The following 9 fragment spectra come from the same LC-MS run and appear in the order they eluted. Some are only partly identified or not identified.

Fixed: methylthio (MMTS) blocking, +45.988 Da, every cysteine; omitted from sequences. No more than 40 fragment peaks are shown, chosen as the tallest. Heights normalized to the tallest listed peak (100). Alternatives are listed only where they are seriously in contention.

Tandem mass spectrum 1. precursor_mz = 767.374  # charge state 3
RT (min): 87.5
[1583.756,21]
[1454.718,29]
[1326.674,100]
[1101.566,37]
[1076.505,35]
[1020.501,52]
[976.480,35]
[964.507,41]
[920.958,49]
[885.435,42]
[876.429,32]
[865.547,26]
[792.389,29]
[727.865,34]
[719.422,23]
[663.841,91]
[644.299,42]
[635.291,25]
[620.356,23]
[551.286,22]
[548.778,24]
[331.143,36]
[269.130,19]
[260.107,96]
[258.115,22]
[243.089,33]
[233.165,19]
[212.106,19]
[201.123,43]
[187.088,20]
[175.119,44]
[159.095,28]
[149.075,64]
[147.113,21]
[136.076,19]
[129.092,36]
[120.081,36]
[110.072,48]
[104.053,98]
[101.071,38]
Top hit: MQAQASVEGAPQHNMVGLFQR at M+1
Probability correct: 99%
Also possible: none
Peaks accounted for: {"Imm-Q": 101.07, "Imm-M": 104.05, "Imm-H": 110.07, "Imm-F": 120.08, "y1+": 175.12, "b2+": 260.11, "b3+": 331.14, "y9++": 551.29, "y5+": 620.36, "y11++": 663.84, "y6+": 719.42, "y13++": 727.87, "y14++": 792.39, "y16-H2O++": 876.43, "y16++": 885.44, "y17++": 920.96, "y8+": 964.51, "y18-NH3++": 976.48, "y19++": 1020.50, "y9+": 1101.57, "y11+": 1326.67, "y13+": 1454.72, "y14+": 1583.76}

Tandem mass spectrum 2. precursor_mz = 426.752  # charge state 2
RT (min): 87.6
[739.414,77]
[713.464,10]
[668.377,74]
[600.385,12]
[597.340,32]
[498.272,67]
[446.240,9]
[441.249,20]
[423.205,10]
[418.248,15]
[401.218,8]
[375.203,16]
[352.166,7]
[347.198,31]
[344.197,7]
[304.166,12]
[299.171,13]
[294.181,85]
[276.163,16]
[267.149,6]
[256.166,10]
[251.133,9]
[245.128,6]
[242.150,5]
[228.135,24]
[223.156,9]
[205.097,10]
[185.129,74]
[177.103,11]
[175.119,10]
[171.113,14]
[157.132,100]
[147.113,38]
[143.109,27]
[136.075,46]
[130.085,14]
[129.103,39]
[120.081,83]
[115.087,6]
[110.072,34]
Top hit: IAAVGFFK
Probability correct: 99%
Also possible: none
Peaks accounted for: {"Imm-F": 120.08, "y1-H2O+": 129.10, "y1-NH3+": 130.09, "y1+": 147.11, "a2+": 157.13, "internal AV": 171.11, "internal GF-CO": 177.10, "b2+": 185.13, "internal GF": 205.10, "internal AVG": 228.14, "internal AAV": 242.15, "b3+": 256.17, "y2+": 294.18, "y5++": 299.17, "internal VGF": 304.17, "internal GFF": 352.17, "internal AVGF": 375.20, "y3+": 441.25, "y4+": 498.27, "y5+": 597.34, "y6+": 668.38, "y7+": 739.41}

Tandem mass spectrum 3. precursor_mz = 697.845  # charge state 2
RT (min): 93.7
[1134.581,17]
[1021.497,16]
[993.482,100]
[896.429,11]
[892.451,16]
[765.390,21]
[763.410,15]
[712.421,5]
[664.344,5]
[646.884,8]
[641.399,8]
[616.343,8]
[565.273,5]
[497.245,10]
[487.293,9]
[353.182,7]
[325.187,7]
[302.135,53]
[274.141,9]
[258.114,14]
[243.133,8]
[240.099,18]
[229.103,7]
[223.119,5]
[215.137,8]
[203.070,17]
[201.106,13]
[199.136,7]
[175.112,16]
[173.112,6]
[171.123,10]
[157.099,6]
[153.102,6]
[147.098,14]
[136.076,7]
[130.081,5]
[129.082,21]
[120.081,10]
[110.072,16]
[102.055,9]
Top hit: SDVVPMTVENFR at M+1
Probability correct: 99%
Also possible: none
Peaks accounted for: {"Imm-E": 102.06, "Imm-F": 120.08, "internal PM-CO": 201.11, "internal PM": 229.10, "a3+": 274.14, "b3+": 302.14, "y8++": 497.25, "y4+": 565.27, "y5+": 664.34, "y6+": 765.39, "y7+": 896.43, "y8+": 993.48}

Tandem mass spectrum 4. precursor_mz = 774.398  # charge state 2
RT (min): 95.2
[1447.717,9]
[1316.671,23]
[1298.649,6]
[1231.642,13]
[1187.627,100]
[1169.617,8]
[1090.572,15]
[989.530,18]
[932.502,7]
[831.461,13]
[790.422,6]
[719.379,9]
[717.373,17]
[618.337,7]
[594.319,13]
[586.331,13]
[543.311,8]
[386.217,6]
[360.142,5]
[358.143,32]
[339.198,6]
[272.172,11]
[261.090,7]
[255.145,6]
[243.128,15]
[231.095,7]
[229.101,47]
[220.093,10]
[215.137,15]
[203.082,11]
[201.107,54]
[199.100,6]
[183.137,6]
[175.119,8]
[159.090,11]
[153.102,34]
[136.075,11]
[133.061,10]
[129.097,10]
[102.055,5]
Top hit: WQAQELATPGAFAR at M+2
Probability correct: 80%
Also possible: none
Peaks accounted for: {"Imm-E": 102.06, "Imm-W": 159.09, "y1+": 175.12, "y6+": 618.34, "y7+": 719.38, "y8+": 790.42, "y12+": 1231.64}

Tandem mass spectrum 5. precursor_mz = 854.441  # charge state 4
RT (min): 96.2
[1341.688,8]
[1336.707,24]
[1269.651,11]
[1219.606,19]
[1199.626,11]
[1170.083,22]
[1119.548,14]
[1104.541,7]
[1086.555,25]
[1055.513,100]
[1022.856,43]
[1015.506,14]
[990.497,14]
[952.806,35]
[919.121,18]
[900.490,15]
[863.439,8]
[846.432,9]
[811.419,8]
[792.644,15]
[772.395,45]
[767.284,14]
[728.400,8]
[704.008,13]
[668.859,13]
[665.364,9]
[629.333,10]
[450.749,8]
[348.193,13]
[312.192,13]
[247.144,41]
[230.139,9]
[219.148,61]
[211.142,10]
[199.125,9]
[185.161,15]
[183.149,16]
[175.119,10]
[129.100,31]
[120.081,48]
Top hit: FVTPLTSMVVTKPEGNENQAAIADKPTEAQAR at M+1
Probability correct: 99%
Also possible: none
Peaks accounted for: {"Imm-F": 120.08, "y1+": 175.12, "internal PL-CO": 183.15, "internal PL": 211.14, "a2+": 219.15, "b2+": 247.14, "internal TPL": 312.19, "b3+": 348.19, "y8++": 450.75, "internal PLTSMV": 629.33, "y20+++": 704.01, "b7-H2O+": 728.40, "y7+": 772.40, "y24+++": 846.43, "y8+": 900.49, "y26+++": 919.12, "y27+++": 952.81, "b28+++": 990.50, "y9+": 1015.51, "y29+++": 1022.86, "y20++": 1055.51, "y10+": 1086.56, "y21++": 1119.55, "y22++": 1170.08, "y11+": 1199.63, "y23++": 1219.61, "y13+": 1341.69}

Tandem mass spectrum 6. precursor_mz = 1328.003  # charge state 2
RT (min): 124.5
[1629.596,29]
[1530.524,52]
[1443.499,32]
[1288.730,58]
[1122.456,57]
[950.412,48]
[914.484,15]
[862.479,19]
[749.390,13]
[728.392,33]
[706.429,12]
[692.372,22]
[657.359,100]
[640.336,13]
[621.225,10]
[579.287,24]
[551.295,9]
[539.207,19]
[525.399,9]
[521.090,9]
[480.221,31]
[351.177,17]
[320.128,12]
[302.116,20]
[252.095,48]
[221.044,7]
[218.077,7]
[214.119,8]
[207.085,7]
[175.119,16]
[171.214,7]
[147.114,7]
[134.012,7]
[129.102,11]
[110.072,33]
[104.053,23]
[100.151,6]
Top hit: TSMVCAGGDGVVSGCN[+0.9840]GDSGGPLSCQR at M+2
Probability correct: 85%
Also possible: none
Peaks accounted for: {"Imm-M": 104.05, "y1+": 175.12, "b3-H2O+": 302.12, "b3+": 320.13, "y4+": 539.21, "b6-H2O+": 621.23, "y9+": 950.41, "y11+": 1122.46, "y14+": 1443.50, "y15+": 1530.52, "y16+": 1629.60}

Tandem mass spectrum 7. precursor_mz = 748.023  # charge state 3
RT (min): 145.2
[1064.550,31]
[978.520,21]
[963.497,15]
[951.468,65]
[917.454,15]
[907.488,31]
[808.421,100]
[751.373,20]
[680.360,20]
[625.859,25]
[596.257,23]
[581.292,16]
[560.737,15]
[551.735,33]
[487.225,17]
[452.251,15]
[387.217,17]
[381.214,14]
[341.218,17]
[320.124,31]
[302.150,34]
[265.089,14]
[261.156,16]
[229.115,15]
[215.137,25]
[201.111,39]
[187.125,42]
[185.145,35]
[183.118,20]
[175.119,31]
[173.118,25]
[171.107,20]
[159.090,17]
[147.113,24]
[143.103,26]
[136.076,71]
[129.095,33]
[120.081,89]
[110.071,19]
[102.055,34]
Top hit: LTSLNCDPTEAAAVGAVEASFK at M+2
Probability correct: 85%
Also possible: LTSLN[+0.9840]CDPTEAAAVGAVEASFK at M+1 (prob. 5%)
The 1 Da shift has two readings: isotope or deamidation.
Peaks accounted for, assuming the first: {"Imm-E": 102.06, "Imm-F": 120.08, "y1+": 147.11, "b2+": 215.14, "y3+": 381.21, "y4+": 452.25, "y5+": 581.29, "y6+": 680.36, "y8+": 808.42, "y9+": 907.49, "y10+": 978.52}

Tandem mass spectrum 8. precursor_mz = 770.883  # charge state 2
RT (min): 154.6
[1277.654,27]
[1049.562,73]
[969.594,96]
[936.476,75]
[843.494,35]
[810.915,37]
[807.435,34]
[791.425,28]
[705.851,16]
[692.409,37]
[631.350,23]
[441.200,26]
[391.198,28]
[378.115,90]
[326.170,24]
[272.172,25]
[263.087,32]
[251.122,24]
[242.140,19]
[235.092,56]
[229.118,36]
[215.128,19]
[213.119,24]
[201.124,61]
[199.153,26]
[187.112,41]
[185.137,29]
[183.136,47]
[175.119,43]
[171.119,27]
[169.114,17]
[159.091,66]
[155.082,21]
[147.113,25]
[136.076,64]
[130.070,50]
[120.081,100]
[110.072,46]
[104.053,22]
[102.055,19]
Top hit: CLDILEDYLIQR at M+1
Probability correct: 99%
Also possible: none
Peaks accounted for: {"Imm-E": 102.06, "Imm-Y": 136.08, "y1+": 175.12, "a2+": 235.09, "b2+": 263.09, "b3+": 378.12, "y5+": 692.41, "y6+": 807.44, "y7+": 936.48, "y8+": 1049.56}

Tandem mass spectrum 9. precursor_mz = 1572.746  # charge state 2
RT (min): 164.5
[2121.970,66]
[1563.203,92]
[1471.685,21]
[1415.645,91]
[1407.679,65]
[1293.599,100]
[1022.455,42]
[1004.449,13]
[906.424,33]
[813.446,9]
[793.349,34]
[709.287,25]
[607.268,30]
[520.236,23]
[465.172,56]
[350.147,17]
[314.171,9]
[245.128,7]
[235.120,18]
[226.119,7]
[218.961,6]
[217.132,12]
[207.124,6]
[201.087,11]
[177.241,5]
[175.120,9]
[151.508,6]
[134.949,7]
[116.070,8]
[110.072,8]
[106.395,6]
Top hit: EALPFPHDDPSALMTNPQYIIWSPVCR at M+1
Probability correct: 90%
Also possible: none
Peaks accounted for: {"Imm-H": 110.07, "y1+": 175.12, "b2+": 201.09, "internal PH-CO": 207.12, "internal PF-CO": 217.13, "internal PQ": 226.12, "internal PH": 235.12, "internal PF": 245.13, "b3+": 314.17, "internal PHD": 350.15, "internal PHDD": 465.17, "y4+": 520.24, "y5+": 607.27, "y6+": 793.35, "y7+": 906.42, "b9-H2O+": 1004.45, "b9+": 1022.46, "y22++": 1293.60, "y11+": 1407.68, "y24++": 1415.65}

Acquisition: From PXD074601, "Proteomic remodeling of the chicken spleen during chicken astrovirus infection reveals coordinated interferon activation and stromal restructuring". Material from Gallus gallus was analysed. The study asks how chicken astrovirus infection, linked to white chick syndrome, changes the spleen proteome. Twenty-one-day-old specific-pathogen-free White Leghorn chickens were orally infected with the virus or given PBS, and spleens taken 4 days later were compared by label-free quantitative proteomics and integrated with earlier RNA-seq data. Recorded for this sample: strain: specific-pathogen-free White Leghorn; material: spleen; time: 4 days post-infection. Protease used: trypsin. Tandem mass spectra were obtained on Q Exactive.